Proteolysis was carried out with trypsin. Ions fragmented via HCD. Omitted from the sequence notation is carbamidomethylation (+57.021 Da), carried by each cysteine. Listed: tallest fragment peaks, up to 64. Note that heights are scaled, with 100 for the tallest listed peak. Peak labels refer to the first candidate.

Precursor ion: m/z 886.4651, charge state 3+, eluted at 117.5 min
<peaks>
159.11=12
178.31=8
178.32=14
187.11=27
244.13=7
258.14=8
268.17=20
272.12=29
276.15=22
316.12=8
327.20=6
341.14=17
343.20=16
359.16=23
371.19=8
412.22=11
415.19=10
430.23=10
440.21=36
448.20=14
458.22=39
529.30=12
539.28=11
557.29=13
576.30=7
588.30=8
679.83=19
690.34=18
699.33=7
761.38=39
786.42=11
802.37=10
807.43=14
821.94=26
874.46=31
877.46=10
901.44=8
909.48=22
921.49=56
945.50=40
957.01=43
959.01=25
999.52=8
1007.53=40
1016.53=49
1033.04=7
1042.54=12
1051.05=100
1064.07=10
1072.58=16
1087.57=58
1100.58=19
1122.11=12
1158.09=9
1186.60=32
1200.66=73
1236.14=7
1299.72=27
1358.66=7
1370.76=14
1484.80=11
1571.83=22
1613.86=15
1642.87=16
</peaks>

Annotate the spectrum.
mz,ion
276.15,y2
448.20,y4
576.30,y5
690.34,y6
761.38,y7
874.46,y8
945.50,y9
1016.53,y10
1087.57,y11
1200.66,y12
1299.72,y13
1370.76,y14
1484.80,y15
1571.83,y16
786.42,y16++
1642.87,y17
821.94,y17++
921.49,y19++
957.01,y20++
1007.53,y21++
1051.05,y22++
1100.58,y23++
1158.09,y24++
1186.60,y25++
1236.14,y26++
187.11,b2
343.20,b4
458.22,b5
557.29,b6
1358.66,b15
258.14,y2-H2O
877.46,y18-NH3++
1042.54,y22-NH3++
268.17,b3-H2O
440.21,b5-H2O
539.28,b6-H2O
159.11,a2
430.23,a5
529.30,a6
244.13,int(SVG)
272.12,int(VGD)
327.20,int(LAAA)
359.16,int(SVGD)
371.19,int(VGDV)

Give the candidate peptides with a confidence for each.
1. VSVGDVSTAAQASNAVLAAAIANKGDEK: 99%
Probably co-isolated: NSGGVVQVVGFPAYLRPLSQPTQDK [z=3] - b4 316.12, b5 415.19, y5 588.30, y14 1613.86